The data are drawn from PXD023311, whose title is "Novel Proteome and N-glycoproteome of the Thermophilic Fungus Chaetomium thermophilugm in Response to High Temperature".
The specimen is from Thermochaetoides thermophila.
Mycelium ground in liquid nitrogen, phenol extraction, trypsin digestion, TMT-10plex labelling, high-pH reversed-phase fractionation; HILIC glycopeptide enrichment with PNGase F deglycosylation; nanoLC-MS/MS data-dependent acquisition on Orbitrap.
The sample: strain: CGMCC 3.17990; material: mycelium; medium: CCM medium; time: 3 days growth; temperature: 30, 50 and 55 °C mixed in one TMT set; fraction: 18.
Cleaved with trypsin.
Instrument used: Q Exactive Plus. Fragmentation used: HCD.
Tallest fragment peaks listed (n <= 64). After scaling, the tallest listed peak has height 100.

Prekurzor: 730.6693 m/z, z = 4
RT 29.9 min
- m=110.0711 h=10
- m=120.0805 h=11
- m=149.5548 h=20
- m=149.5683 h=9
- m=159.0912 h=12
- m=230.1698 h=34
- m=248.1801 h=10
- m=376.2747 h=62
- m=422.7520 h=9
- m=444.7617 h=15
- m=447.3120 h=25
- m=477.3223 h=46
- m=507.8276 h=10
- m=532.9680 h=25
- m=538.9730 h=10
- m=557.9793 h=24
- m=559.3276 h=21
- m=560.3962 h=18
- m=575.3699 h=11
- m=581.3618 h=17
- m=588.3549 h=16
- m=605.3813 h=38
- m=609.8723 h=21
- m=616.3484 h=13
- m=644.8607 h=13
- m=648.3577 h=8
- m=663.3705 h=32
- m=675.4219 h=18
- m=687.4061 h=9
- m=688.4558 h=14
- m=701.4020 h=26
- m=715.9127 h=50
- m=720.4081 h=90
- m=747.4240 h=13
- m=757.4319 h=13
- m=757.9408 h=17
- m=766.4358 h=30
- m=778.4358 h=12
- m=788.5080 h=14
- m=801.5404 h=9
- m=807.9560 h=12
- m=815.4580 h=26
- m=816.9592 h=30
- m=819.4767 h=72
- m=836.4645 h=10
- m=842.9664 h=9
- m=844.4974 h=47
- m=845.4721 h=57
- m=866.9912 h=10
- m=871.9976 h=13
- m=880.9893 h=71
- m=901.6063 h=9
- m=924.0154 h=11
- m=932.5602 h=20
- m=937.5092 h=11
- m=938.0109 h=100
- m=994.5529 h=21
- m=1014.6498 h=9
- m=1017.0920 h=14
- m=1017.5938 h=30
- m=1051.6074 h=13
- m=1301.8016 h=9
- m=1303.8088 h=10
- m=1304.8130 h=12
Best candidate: unassigned
Observed mass: 2918.648 Da